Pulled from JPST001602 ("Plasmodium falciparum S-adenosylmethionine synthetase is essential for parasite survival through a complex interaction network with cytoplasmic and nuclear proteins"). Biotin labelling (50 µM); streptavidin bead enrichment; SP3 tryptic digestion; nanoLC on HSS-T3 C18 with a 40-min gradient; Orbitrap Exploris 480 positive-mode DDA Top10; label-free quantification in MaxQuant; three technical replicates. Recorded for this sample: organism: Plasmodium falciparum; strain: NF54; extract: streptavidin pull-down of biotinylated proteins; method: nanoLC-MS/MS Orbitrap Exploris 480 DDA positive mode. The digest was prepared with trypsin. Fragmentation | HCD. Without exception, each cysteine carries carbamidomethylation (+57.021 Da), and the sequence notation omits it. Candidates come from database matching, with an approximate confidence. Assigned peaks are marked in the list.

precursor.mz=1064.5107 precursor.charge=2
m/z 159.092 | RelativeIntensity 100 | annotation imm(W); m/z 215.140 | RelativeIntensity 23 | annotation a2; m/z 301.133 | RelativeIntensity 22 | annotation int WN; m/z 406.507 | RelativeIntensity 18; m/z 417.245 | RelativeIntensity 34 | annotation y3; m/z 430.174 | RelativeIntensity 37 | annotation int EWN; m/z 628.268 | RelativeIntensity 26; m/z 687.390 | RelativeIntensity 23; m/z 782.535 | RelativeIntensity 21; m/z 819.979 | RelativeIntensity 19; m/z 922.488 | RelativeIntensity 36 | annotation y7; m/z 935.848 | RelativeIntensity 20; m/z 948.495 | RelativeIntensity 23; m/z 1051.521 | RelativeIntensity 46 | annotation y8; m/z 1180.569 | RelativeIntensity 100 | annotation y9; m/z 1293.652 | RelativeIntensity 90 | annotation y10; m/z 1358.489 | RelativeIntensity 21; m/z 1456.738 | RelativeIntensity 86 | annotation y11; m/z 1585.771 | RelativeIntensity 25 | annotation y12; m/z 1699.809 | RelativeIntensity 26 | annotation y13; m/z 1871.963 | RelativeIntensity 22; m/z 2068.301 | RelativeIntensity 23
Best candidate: LEWNEYLEEFMNIEIR
Conf.: very high, 99%
Next best: none
PTMs: none | Mass error: +4.0 ppm | Explained intensity: 74% | Backbone bonds with an ion: 8 of 15 | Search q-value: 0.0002